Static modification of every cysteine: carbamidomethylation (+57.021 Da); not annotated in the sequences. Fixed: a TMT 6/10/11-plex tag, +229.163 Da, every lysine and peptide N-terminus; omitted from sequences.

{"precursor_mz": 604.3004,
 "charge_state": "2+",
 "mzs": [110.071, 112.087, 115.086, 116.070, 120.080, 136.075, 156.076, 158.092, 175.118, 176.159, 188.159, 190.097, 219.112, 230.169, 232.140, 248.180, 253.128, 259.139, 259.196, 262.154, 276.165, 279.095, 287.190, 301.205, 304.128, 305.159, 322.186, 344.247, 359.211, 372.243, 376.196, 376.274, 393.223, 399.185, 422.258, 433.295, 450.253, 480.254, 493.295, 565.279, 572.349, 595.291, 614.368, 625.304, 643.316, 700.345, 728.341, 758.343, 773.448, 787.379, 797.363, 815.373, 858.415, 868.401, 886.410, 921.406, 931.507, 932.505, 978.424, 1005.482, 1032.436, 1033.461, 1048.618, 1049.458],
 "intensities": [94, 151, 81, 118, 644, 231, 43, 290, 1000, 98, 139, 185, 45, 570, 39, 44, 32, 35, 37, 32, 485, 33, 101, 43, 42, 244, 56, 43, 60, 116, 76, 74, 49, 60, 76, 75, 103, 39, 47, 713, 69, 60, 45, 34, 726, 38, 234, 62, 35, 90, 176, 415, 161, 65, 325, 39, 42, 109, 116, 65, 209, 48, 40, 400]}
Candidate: GYDYSAFR
How sure: 0.99
Chemical formula: C53[13C]4H79N12[15N]O16
Calculated monoisotopic mass: 1206.5872 Da
Error: -0.8 ppm
Bond coverage: 7 of 7
Order taken from the database: none
Fragment ions: 112.09 (Imm-R-NH3), 120.08 (Imm-F), 136.08 (Imm-Y), 158.09 (y1-NH3), 175.12 (y1), 219.11 (AF internal), 230.17 (intact tag), 259.20 (a1), 279.10 (YD internal), 287.19 (b1), 305.16 (y2-NH3), 322.19 (y2), 376.20 (y3-NH3), 393.22 (y3), 422.26 (a2), 450.25 (b2), 480.25 (y4), 565.28 (b3), 595.29 (precursor-H2O^2), 625.30 (y5-H2O), 643.32 (y5), 700.35 (a4), 728.34 (b4), 758.34 (y6), 787.38 (a5), 797.36 (b5-H2O), 815.37 (b5), 858.42 (a6), 868.40 (b6-H2O), 886.41 (b6), 921.41 (y7)

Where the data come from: Organism: Nematostella vectensis. Conditions of this sample: material: decellularized mesoglea (extracellular matrix). Proteolytic enzyme: trypsin. Recorded on Q Exactive.